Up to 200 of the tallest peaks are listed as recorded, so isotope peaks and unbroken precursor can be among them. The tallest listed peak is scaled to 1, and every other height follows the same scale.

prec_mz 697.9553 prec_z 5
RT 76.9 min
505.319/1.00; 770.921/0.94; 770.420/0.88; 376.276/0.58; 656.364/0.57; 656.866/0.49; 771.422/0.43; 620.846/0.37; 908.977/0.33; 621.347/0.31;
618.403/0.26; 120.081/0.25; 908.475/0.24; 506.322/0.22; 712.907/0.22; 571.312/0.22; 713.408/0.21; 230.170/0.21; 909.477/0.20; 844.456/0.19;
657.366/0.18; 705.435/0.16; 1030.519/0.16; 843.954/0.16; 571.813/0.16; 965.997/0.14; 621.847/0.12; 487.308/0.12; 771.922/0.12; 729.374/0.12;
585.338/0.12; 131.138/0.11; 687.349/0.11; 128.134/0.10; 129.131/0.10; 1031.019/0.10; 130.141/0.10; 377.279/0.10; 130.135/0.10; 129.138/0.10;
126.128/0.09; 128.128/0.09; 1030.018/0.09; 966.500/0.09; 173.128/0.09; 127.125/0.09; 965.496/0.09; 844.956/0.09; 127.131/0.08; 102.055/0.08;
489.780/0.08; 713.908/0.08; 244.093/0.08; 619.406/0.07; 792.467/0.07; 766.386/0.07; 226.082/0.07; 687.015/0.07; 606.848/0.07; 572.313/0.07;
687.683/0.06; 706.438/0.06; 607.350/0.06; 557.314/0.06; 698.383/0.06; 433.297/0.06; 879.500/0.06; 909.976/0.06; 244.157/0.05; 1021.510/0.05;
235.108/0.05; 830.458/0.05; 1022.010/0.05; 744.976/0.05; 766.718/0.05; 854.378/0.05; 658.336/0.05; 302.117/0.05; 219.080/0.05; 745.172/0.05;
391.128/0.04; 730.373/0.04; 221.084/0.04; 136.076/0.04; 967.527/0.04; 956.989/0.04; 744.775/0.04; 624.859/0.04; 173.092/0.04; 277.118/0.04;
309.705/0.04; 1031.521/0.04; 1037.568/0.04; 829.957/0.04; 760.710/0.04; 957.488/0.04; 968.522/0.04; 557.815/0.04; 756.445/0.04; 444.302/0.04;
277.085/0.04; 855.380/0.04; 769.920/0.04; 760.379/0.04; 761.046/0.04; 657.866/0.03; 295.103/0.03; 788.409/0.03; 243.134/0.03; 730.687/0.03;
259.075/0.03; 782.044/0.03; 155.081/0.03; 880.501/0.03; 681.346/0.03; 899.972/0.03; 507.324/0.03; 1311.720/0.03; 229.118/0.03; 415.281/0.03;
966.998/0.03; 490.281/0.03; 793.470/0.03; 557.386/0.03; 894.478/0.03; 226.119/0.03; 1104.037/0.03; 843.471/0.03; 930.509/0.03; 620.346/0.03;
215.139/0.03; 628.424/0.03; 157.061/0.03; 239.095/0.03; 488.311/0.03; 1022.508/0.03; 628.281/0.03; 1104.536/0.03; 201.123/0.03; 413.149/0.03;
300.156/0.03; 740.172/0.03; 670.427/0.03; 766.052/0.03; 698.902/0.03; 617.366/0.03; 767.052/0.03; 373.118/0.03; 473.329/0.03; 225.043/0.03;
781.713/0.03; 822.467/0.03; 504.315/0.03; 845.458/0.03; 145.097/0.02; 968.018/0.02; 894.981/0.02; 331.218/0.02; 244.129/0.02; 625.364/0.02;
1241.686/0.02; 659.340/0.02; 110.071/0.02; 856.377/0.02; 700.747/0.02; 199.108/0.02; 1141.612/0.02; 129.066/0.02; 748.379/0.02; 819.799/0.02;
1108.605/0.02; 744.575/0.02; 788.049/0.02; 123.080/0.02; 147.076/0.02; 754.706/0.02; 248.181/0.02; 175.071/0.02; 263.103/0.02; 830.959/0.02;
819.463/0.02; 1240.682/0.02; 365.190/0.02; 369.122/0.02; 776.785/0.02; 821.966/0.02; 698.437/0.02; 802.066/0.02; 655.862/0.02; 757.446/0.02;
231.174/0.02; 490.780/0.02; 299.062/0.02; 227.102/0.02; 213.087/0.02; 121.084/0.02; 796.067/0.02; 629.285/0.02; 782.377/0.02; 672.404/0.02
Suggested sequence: [TMT6plex]-EK[TMT6plex]LC[Methylthio]YVALDFENEM[Oxidation]ATAASSSSLEK[TMT6plex] [near certain, 99%]
Modifications: a TMT 6/10/11-plex tag on the N-terminus, a TMT 6/10/11-plex tag on K2, methylthio (MMTS) blocking on C4, oxidation on M14 and a TMT 6/10/11-plex tag on K25
Formula: C142[13C]12H248N31[15N]3O50S3
Theoretical neutral mass: 3484.7384 Da
Share of listed intensity explained: 80%
Bond coverage: 19 of 24
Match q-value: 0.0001
Observed mass: 3484.740 Da
Interpreted peaks: immonium E at 102.055, immonium F at 120.081, immonium F M+1 at 121.084, reporter ion at 126.128, reporter ion at 127.125, reporter ion at 127.131, reporter ion at 128.128, reporter ion at 128.134, reporter ion at 129.131, reporter ion at 129.138, reporter ion at 130.135, reporter ion at 130.141, reporter ion at 131.138, immonium Y at 136.076, int AT-CO at 145.097, int SS-CO at 147.076, int AT-H2O at 155.081, int SS-H2O at 157.061, int AT at 173.092, int SL-CO at 173.128, int SS at 175.071, int SL at 201.123, int LE-CO at 215.139, int M[Oxidation]A at 219.080, int EN-H2O at 226.082, int ATA-H2O at 226.119, int LD at 229.118, tag ion at 230.170, tag ion M+1 at 231.174, int DF-CO at 235.108, int LE at 243.134, int EN at 244.093, int ATA at 244.129, y(2)-H2O 2+ at 244.157, int EM[Oxidation]-H2O at 259.075, int DF at 263.103, int EM[Oxidation] at 277.085, int FE at 277.118, int ALD at 300.156, y(3) 2+ at 309.705, a(1) at 331.218, int NEM[Oxidation]-H2O at 373.118, y(1) at 376.276, y(1) M+1 at 377.279, int NEM[Oxidation] at 391.128, b(3) 2+ at 415.281, y(2)-H2O at 487.308, y(2)-H2O M+1 at 488.311, b(4) 2+ at 489.780, b(4) 2+ M+1 at 490.281, b(4) 2+ M+2 at 490.780, y(2) at 505.319, y(2) M+1 at 506.322, y(2) M+2 at 507.324, b(5) 2+ at 571.312, b(5) 2+ M+1 at 571.813, b(5) 2+ M+2 at 572.313, y(3) at 618.403, y(3) M+1 at 619.406, int K[TMT6plex]LC[Methylthio] at 620.346, b(6) 2+ at 620.846, b(6) 2+ M+1 at 621.347, b(6) 2+ M+2 at 621.847, b(7) 2+ at 656.364, b(7) 2+ M+1 at 656.866, b(7) 2+ M+2 at 657.366, b(7) 2+ M+3 at 657.866, y(4) at 705.435, y(4) M+1 at 706.438, b(8) 2+ at 712.907, b(8) 2+ M+1 at 713.408, b(8) 2+ M+2 at 713.908, b(9) 2+ at 770.420, b(9) 2+ M+1 at 770.921, b(9) 2+ M+2 at 771.422, b(9) 2+ M+3 at 771.922, y(5) at 792.467, y(5) M+1 at 793.470, b(10) 2+ at 843.954, b(10) 2+ M+1 at 844.456, b(10) 2+ M+2 at 844.956, b(10) 2+ M+3 at 845.458, y(6) at 879.500, y(6) M+1 at 880.501, b(11) 2+ at 908.475, b(11) 2+ M+1 at 908.977, b(11) 2+ M+2 at 909.477, b(11) 2+ M+3 at 909.976, b(12)-NH3 2+ at 956.989, b(12)-NH3 2+ M+1 at 957.488, b(12) 2+ at 965.496, b(12) 2+ M+1 at 965.997, b(12) 2+ M+2 at 966.500, b(12) 2+ M+3 at 966.998, b(13)-NH3 2+ at 1021.510, b(13)-NH3 2+ M+1 at 1022.010, b(13)-NH3 2+ M+2 at 1022.508, b(13) 2+ at 1030.018, b(13) 2+ M+1 at 1030.519, b(13) 2+ M+2 at 1031.019, b(13) 2+ M+3 at 1031.521, y(8) at 1037.568, y(9) at 1108.605, b(5) at 1141.612, b(6) at 1240.682, b(6) M+1 at 1241.686, b(7) at 1311.720

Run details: The sample was obtained from Mus musculus. Conditions of this sample: strain: C57BL/6J; material: quadriceps muscle; extract: TiO2 phosphopeptide enrichment (acetyl-lysine flow-through); sex: male; mixed groups: young, aged, aged + Corylin, pooled reference. Proteins were digested with trypsin. Run on Orbitrap Fusion Lumos.